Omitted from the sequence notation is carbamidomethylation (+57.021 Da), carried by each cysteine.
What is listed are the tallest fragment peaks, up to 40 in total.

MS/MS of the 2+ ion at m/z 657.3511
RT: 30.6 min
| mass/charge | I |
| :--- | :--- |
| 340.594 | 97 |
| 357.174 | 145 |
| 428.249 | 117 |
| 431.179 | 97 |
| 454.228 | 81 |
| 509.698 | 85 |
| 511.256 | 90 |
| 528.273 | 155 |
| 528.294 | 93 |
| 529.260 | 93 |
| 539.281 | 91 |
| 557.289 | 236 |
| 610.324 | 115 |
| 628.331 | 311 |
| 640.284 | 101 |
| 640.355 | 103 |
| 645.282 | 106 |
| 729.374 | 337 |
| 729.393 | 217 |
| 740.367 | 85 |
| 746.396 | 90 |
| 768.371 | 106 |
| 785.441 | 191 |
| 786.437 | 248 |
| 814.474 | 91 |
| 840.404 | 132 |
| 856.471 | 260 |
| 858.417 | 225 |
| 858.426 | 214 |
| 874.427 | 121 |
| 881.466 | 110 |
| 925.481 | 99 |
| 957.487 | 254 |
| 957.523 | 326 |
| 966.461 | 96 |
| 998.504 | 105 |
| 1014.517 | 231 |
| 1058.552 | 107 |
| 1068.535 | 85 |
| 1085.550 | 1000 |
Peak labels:
  528.294 y(5)
  785.441 y(7)
  856.471 y(8)
  957.523 y(9)
  357.174 b(4)
  529.260 b(6)
  1014.517 b(10)
  1085.550 b(11)
  511.256 b(6)-H2O
  640.284 b(7)-H2O
  881.466 b(9)-H2O
  1068.535 b(11)-NH3
  428.249 internal KLDA
  431.179 internal ETAE
Interpretation: GAVETAEKLDAPL
Confidence: 99%
Modified residues: none
Calculated mass: 1312.6874 Da
Precursor mass error: +0.2 ppm
Intensity explained: 43%
Cleavages seen: 6 of 12
Protein: Pyruvate kinase I (pykF, P0AD62)
Location: 361-373
Species: Escherichia coli
Observed mass: 1312.688 Da
Order taken from the database: G1-E4, E7-K8, L9-D10, P12-L13

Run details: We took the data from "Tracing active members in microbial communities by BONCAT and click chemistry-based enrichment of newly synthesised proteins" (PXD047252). The study covers Saccharomyces cerevisiae and Escherichia coli str. K-12 substr. W3110. Conditions of this sample: extract: newly synthesised protein eluate (amino acid-blocked streptavidin beads). Digest: trypsin. MS/MS acquired on Bruker Daltonics timsTOF series.